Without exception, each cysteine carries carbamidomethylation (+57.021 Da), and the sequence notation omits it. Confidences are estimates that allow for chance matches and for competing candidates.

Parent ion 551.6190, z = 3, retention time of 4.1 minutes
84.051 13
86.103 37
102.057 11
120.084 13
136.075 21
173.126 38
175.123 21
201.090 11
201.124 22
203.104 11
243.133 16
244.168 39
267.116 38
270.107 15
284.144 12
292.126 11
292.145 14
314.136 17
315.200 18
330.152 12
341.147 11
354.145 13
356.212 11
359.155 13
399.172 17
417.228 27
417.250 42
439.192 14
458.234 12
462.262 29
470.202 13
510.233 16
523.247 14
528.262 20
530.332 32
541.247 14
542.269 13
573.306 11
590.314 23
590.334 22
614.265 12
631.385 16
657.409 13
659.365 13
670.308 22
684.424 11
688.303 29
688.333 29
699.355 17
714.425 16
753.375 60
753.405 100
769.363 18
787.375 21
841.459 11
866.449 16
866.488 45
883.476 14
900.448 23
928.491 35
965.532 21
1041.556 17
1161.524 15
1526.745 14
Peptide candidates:
* SLESAAEVLYQFAPK, 99%
Matched intensity: 34%
Backbone bonds with an ion: 7 of 14
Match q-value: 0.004
Precursor neutral mass: 1651.835 Da
Order taken from the database: S1-L2, E3-E7, Q11-F12, P14-K15
Explained peaks:
- 136.075: immonium Y
- 173.126: a2
- 201.124: b2
- 244.168: y2
- 315.200: y3
- 359.155: int ESAA
- 510.233: int YQFA
- 573.306: y5-NH3
- 590.334: y5
- 670.308: b7-H2O
- 688.303: b7
- 753.405: y6
- 769.363: b8-H2O
- 787.375: b8
- 866.488: y7
- 965.532: y8

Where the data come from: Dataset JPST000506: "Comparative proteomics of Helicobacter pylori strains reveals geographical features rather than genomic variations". Sample details: organism: Helicobacter pylori. Peptides were produced with trypsin as the protease.